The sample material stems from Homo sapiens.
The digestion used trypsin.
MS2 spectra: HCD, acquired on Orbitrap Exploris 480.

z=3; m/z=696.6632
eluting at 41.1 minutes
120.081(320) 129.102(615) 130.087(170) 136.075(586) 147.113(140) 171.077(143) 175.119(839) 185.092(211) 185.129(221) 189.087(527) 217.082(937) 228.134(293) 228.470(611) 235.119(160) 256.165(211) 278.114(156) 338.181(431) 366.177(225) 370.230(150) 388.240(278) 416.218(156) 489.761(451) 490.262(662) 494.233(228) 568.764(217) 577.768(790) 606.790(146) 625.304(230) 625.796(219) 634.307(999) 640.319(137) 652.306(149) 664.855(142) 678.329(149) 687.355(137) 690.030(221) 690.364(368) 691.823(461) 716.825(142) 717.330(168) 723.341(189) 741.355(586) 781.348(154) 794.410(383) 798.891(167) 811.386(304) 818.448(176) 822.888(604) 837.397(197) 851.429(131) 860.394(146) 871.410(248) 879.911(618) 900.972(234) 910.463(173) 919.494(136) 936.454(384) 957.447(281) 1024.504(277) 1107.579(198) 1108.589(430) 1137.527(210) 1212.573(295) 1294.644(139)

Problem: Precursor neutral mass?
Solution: The neutral mass is 2086.968 Da, from (m/z − 1.00728) × 3.

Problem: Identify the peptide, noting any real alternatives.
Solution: SELNYVDIPHSNSEDGRR
Assignment confidence: very high

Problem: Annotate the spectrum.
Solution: 634.307 (y11++) | 217.082 (b2+) | 175.119 (y1+) | 577.768 (y10++) | 490.262 (int LNYV) | 879.911 (y15++) | 822.888 (y14++) | 741.355 (y13++) | 136.075 (imm(Y)) | 189.087 (a2+) | 691.823 (y12++) | 936.454 (y16++) | 228.134 (int LN) | 388.240 (y3+) | 625.304 (y11-H2O++) | 625.796 (y11-NH3++) | 568.764 (y10-H2O++) | 235.119 (int PH) | 278.114 (int NY) | 370.230 (y3-H2O+)
Apparently also in the isolation window: DLHQPSLSPASPHSQGFER/3 at m/z 697.34, with 366.177 (b3+) | 494.233 (b4+) | 723.341 (y6+) | 860.394 (y7+) | 957.447 (y8+) | 1212.573 (y11+)